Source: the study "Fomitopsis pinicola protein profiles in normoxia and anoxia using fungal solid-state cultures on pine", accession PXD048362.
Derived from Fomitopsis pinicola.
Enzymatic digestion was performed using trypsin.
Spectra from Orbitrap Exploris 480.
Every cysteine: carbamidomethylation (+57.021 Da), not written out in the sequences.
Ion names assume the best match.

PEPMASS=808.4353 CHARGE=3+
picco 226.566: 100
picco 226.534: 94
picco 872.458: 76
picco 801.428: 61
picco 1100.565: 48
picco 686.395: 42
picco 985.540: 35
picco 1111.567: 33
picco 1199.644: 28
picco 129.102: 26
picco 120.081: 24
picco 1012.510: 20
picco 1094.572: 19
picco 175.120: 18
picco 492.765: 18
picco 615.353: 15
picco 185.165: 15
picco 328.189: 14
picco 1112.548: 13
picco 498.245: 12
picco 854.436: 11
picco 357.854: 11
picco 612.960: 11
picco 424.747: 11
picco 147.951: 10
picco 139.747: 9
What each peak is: {"y1+ +R": 175.12, "y5+": 615.35, "y6+ +A": 686.40, "y7+ +D": 801.43, "y8+ +A": 872.46, "y9+ +L": 985.54, "y10+ +D": 1100.57, "y11+ +V": 1199.64, "b9+": 1012.51, "b10+ +V": 1111.57, "y8-H2O+": 854.44, "b9-NH3++": 498.25, "internal-IVD": 328.19}
Potential peptides:
- EKVGEQNQVVIVDLADANNVLR, probability 0.90
Formula: C103H175N31O36; Calculated monoisotopic mass: 2422.2816 Da; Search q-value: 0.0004; Order taken from the database: E1-V9, N18-L21